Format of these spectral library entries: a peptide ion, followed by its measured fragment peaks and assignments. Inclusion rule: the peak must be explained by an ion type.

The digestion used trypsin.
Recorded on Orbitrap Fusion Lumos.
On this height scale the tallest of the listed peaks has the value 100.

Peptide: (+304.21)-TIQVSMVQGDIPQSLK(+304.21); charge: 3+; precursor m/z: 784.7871
198.1240 / 4 internal PQ-CO
219.0798 / 3 internal SM
226.1183 / 22 internal PQ
228.1338 / 8 internal QV
295.1397 / 4 internal PQS-H2O
301.1134 / 20 internal QGD
305.2141 / 6 intact tag
313.1503 / 11 internal PQS
381.2463 / 9 y4-H2O 2+
400.1822 / 11 internal VQGD
406.2620 / 13 b1
438.7769 / 44 y5 2+
451.3195 / 51 y1
501.3366 / 2 b2-H2O
519.3453 / 25 b2
564.4032 / 25 y2
645.3767 / 2 y9 2+
647.4039 / 47 b3
651.4354 / 59 y3
718.4786 / 5 a4
746.4717 / 38 b4
761.4802 / 3 y4-H2O
762.4678 / 9 y4-NH3
779.4938 / 9 y4
815.4939 / 34 b5-H2O
833.5035 / 42 b5
858.5405 / 3 y5-H2O
876.5460 / 100 y5
936.5508 / 4 a6
946.5342 / 19 b6-H2O
964.5430 / 37 b6
989.6312 / 2 y6
1035.6200 / 3 a7
1063.6136 / 26 b7
1161.6761 / 3 y8
1191.6721 / 4 b8
1346.7024 / 3 b10-NH3
1363.7216 / 18 b10
1448.8151 / 2 a11
1476.8060 / 3 b11
1477.8065 / 4 b11 isotope
ID confidence: secure

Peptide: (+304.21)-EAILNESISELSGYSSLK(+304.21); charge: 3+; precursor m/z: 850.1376
136.0756 / 10 immonium Y
201.1237 / 7 internal SI
217.0820 / 10 internal ES
228.1339 / 9 internal LN
244.0925 / 14 internal NE
305.2148 / 10 intact tag
308.1241 / 6 internal SGY
312.1552 / 9 internal ESI-H2O
330.1667 / 6 internal ESI
357.1760 / 7 internal LNE
434.2572 / 16 b1
451.3200 / 100 y1
505.2941 / 22 b2
564.4041 / 44 y2
618.3781 / 99 b3
651.4360 / 52 y3
731.4617 / 96 b4
738.4677 / 71 y4
845.5043 / 39 b5
901.5292 / 25 y5
940.5362 / 4 y6-H2O
958.5516 / 35 y6
974.5477 / 33 b6
1043.5675 / 54 b7-H2O
1045.5861 / 40 y7
1061.5813 / 44 b7
1156.6580 / 13 b8-H2O
1174.6620 / 12 b8
1243.6869 / 5 b9-H2O
1261.7010 / 8 b9
1372.7230 / 4 b10-H2O
1374.7472 / 8 y10
1390.7311 / 6 b10
ID confidence: secure

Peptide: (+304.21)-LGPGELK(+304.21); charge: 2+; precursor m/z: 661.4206
284.1214 / 2 internal PGE
305.2140 / 38 intact tag
341.1440 / 2 internal GPGE
390.3033 / 48 a1
418.2981 / 100 b1
447.3221 / 3 a2
451.3198 / 42 y1
475.3195 / 44 b2
564.4041 / 27 y2
629.3885 / 5 b4
652.4156 / 12 prec-H2O 2+
693.4417 / 6 y3
750.4685 / 4 y4
758.4359 / 35 b5
847.5189 / 45 y5
871.5187 / 19 b6
886.5250 / 4 y6-H2O
904.5411 / 94 y6
ID confidence: secure

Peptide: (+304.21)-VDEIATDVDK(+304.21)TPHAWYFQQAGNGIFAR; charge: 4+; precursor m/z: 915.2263
175.1187 / 13 y1
207.1238 / 19 internal PH-CO
235.1186 / 26 internal PH
305.2139 / 10 intact tag
306.1558 / 9 internal PHA
393.2244 / 18 y3
404.2826 / 20 b1
519.3094 / 28 b2
534.3568 / 8 internal K(+304.21)T
563.3295 / 15 y5
648.3518 / 65 b3
677.3727 / 100 y6
701.0517 / 56 b14 3+
734.3931 / 58 y7
761.4355 / 46 b4
763.0780 / 32 b15 3+
763.4122 / 51 b15 3+ isotope
805.4303 / 73 y8
817.4329 / 27 b16 3+
817.7665 / 47 b16 3+ isotope
832.4733 / 31 b5
847.9752 / 30 b10 2+
898.4999 / 71 b11 2+
933.4899 / 62 y9
1015.5558 / 14 b13 2+
1044.5223 / 17 y10-NH3
1048.5472 / 39 b7
1061.5479 / 52 y10
1147.6173 / 9 b8
1208.6160 / 71 y11
1262.6431 / 21 b9
1371.6794 / 52 y12
1557.7576 / 37 y13
1558.7607 / 44 y13 isotope
1628.7983 / 24 y14
1629.7974 / 28 y14 isotope
1862.9072 / 12 y16
1863.9067 / 19 y16 isotope
ID confidence: secure

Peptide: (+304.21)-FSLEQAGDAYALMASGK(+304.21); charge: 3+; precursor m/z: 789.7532
136.0758 / 39 immonium Y
244.0924 / 30 internal AGD
451.3200 / 100 y1
508.3396 / 99 y2
595.3723 / 51 y3
652.3961 / 31 b3
666.4101 / 80 y4
781.4414 / 83 b4
909.4944 / 55 b5
1223.6178 / 49 b9
ID confidence: secure